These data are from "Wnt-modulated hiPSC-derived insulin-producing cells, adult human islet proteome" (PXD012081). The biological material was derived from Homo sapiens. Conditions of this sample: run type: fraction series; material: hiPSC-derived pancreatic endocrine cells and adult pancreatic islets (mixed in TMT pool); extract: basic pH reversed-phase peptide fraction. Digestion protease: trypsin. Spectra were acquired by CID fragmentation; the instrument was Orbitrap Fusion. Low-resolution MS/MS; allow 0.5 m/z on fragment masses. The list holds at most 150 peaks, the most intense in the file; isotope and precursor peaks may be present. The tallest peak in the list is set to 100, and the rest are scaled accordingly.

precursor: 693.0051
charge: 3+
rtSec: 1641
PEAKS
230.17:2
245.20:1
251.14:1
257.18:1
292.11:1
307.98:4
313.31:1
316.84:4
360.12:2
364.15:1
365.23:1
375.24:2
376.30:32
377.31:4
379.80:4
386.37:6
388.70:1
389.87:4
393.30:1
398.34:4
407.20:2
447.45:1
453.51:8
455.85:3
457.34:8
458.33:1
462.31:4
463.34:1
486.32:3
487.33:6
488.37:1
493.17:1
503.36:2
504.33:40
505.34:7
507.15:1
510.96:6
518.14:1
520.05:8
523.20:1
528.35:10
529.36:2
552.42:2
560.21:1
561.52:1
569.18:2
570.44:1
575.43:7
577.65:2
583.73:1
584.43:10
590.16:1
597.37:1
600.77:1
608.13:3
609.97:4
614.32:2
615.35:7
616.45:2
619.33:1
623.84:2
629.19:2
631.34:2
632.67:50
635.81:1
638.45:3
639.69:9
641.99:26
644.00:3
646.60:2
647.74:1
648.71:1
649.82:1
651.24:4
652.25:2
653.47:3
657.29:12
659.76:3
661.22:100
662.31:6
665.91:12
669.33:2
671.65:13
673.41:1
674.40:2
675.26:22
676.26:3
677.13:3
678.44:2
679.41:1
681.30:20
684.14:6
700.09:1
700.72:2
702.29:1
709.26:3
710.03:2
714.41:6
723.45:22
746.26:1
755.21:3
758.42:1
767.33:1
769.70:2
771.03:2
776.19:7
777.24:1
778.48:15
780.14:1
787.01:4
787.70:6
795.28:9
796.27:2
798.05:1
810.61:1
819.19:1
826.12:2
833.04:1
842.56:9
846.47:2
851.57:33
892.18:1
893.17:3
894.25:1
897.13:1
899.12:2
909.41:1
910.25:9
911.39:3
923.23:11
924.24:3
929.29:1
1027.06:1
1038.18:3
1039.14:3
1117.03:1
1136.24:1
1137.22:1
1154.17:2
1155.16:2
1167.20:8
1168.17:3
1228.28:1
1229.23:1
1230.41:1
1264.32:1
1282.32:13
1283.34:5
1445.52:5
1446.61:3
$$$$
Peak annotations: b10-H2O²⁺ 632.67; y2 504.33; b13²⁺ 851.57; y1 376.30; b10²⁺ 641.99; b11²⁺ 723.45; b5 675.26; b12-H2O²⁺ or y4-NH3 778.48; b10 1282.32; b5-H2O 657.29; b7 923.23; b9²⁺ 584.43; b4 528.35; b13-H2O²⁺ 842.56; y4 795.28; y5 910.25; b3 457.34; b9 1167.20; y2 iso1 505.34; y3-NH3 615.35; b6 776.19; b10 iso1 1283.34; b11 1445.52; y1 iso1 377.31; y8²⁺ 651.24; b7²⁺ 462.31; b5 iso1 676.26; b11 iso1 1446.61; y5 iso1 911.39; b9 iso1 1168.17; y2-H2O 486.32; b7 iso1 924.24; y3-H2O 614.32; y4 iso1 796.27; b4 iso1 529.36; y3-NH3 iso1 616.45; b3 iso1 458.33; b6 iso1 777.24
Candidate: [TMT6plex]-GVAAM[Oxidation]TM[Oxidation]DEDYQQK[TMT6plex] - 0.99
Modifications: a TMT 6/10/11-plex tag on the N-terminus, oxidation on M5, oxidation on M7 and a TMT 6/10/11-plex tag on K14
Precursor mass error: +1.2 ppm
Explained intensity: 51%
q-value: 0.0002
Source protein: Intermembrane lipid transfer protein VPS13A (VPS13A, Q96RL7)
Residues: 2931-2944
Species: Homo sapiens
Order not shown by the fragments: G1-A3, D8-E9